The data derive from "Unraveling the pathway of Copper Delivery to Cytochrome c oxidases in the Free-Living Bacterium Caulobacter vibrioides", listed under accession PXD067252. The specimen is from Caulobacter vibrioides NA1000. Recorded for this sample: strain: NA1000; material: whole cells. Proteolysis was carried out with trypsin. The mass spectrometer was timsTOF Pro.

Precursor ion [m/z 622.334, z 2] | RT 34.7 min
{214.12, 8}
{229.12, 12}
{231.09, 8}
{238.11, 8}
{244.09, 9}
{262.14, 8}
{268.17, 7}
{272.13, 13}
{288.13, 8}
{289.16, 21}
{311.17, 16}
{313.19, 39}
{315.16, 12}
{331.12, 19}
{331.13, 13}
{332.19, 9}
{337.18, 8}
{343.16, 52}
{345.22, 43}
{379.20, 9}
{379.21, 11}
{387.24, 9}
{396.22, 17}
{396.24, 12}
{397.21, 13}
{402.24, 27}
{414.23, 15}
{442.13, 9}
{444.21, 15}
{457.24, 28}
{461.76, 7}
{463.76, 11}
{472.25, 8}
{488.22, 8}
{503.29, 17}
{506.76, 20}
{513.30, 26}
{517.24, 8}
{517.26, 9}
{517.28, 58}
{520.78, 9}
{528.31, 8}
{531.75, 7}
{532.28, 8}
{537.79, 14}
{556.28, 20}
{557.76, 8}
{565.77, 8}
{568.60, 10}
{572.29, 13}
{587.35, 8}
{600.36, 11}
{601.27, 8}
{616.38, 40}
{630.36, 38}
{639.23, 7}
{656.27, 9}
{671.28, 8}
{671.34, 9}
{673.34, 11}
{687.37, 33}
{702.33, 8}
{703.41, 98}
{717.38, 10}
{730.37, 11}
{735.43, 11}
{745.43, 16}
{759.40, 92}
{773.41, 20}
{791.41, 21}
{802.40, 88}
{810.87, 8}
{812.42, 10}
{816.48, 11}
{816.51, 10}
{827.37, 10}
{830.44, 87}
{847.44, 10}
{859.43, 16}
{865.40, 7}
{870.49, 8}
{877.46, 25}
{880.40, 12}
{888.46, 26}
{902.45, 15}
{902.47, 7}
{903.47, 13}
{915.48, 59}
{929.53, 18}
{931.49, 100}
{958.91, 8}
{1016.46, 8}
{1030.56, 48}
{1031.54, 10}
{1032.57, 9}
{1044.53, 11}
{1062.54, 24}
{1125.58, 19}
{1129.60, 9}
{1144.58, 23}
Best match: VNVTAELDLNR (99%)
Mods: none; Calculated monoisotopic mass: 1242.6568 Da; Share of listed intensity explained: 36%; Species: Caulobacter vibrioides; Precursor neutral mass: 1242.653 Da; Residues whose order the peaks leave open: N10-R11
Fragment annotation: 931.49 [y8] | 759.40 [y6] | 830.44 [y7] | 517.28 [y4] | 343.16 [DLN internal] | 1030.56 [y9] | 313.19 [b3] | 630.36 [y5] | 457.24 [y8-18^2+] | 402.24 [y3] | 1144.58 [y10] | 289.16 [y2] | 396.22 [b4-18] | 414.23 [b4] | 397.21 [b4-17] | 272.13 [y2-17] | 812.42 [y7-18] | 214.12 [b2]